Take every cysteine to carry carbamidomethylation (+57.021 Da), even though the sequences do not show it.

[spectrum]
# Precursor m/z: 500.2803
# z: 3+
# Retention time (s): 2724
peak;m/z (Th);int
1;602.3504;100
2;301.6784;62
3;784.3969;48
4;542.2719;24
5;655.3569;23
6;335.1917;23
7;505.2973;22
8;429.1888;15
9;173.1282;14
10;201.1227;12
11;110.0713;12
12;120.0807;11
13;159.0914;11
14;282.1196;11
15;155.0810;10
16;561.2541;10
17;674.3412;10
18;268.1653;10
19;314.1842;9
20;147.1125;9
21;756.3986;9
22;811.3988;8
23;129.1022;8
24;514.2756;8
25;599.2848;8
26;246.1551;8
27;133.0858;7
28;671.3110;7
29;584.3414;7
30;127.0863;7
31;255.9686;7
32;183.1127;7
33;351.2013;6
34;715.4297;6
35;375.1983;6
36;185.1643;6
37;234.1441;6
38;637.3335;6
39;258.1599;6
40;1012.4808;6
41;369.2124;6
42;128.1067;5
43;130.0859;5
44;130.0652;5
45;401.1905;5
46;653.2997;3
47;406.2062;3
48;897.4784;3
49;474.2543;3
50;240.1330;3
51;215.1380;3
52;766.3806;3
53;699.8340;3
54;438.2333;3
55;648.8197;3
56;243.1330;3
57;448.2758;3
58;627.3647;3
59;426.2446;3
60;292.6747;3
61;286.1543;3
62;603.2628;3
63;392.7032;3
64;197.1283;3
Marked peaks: 110.0713 is Imm-H, 120.0807 is Imm-F, 127.0863 is internal PG-CO, 129.1022 is y1-H2O, 130.0859 is y1-NH3, 147.1125 is y1, 155.0810 is internal PG, 197.1283 is internal IT-H2O, 215.1380 is internal IT, 234.1441 is y2, 243.1330 is internal LE, 268.1653 is internal LPG, 282.1196 is b3, 292.6747 is y6-H2O(2+), 301.6784 is y6(2+), 335.1917 is y3, 369.2124 is internal PGIT, 392.7032 is b7(2+), 401.1905 is a4, 429.1888 is b4, 448.2758 is y4, 505.2973 is y5, 514.2756 is a5, 542.2719 is b5, 584.3414 is y6-H2O, 602.3504 is y6, 627.3647 is a6, 655.3569 is b6, 715.4297 is y7, 756.3986 is a7, 766.3806 is b7-H2O, 784.3969 is b7, 897.4784 is b8
Top candidate: SGHFLLELPGITSK
Match confidence: confident, 99%
Theoretical neutral mass: 1497.8191 Da
Share of listed intensity explained: 71%
Backbone bonds with an ion: 11 of 13
Species: Nezara viridula
Residues whose order the peaks leave open: S1-H3

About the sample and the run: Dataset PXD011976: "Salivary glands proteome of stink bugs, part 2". The origin of the sample is Nezara viridula. Conditions of this sample: material: salivary glands; sex and stage: mature female; extract: soluble protein extract, trypsin digest. Peptides were generated by digestion with trypsin. Instrument of acquisition: Q Exactive Plus.